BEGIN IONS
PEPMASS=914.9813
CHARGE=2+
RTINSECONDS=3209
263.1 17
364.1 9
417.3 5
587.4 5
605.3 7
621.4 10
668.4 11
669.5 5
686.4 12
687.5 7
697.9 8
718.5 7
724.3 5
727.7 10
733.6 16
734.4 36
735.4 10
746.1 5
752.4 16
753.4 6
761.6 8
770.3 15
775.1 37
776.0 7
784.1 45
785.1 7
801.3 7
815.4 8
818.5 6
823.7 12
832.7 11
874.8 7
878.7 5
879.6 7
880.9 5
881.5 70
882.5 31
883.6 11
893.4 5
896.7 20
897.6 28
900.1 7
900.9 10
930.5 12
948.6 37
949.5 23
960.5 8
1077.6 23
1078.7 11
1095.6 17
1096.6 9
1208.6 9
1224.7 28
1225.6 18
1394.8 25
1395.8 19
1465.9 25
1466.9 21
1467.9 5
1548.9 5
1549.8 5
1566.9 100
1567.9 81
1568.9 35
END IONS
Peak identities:
- 263.1: y2 +PF
- 364.1: y3 +T
- 605.3: y6 +GIA
- 752.4: y7 +F
- 948.6: y9 +PV
- 1095.6: y10 +M[Oxidation]
- 1208.6: y11 +I
- 621.4: b5
- 734.4: b6 +I
- 881.5: b7 +M[Oxidation]
- 1077.6: b9 +PV
- 1224.7: b10 +F
- 1394.8: b12 +GI
- 1465.9: b13 +A
- 733.6: b13++
- 1566.9: b14 +T
- 784.1: b14++
- 832.7: b15++ +P
- 417.3: y4-H2O
- 587.4: y6-H2O
- 930.5: y9-H2O
- 960.5: b8-H2O
- 1548.9: b14-H2O
- 775.1: b14-H2O++
- 735.4: b6 13C
- 753.4: y7 13C
- 882.5: b7 13C
- 949.5: y9 13C
- 1078.7: b9 13C
- 1096.6: y10 13C
- 1225.6: b10 13C
- 1395.8: b12 13C
- 1466.9: b13 13C
- 1567.9: b14 13C
Putative peptide: KYETVIM[Oxidation]PVFGIATPF (99%)
Modified residues: oxidation on M7; Monoisotopic mass: 1827.9481 Da; Error: -0.0 ppm; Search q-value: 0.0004; From protein: FACT complex subunit SPT16 (SUPT16H, Q9Y5B9); Location: 534-549; Taxon: Homo sapiens; Termini: one end was not made by the enzyme; Order taken from the database: K1-V5, P8-V9, G11-I12

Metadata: Material from Homo sapiens was analysed. Experimental condition: strain: HEK293T; material: cells; treatment: bait: MALAT1-targeting guide RNA; method: CARPID proximity labelling, LC-MS/MS. Proteins were digested with trypsin. The fragment scans are low resolution (about ±0.5 m/z).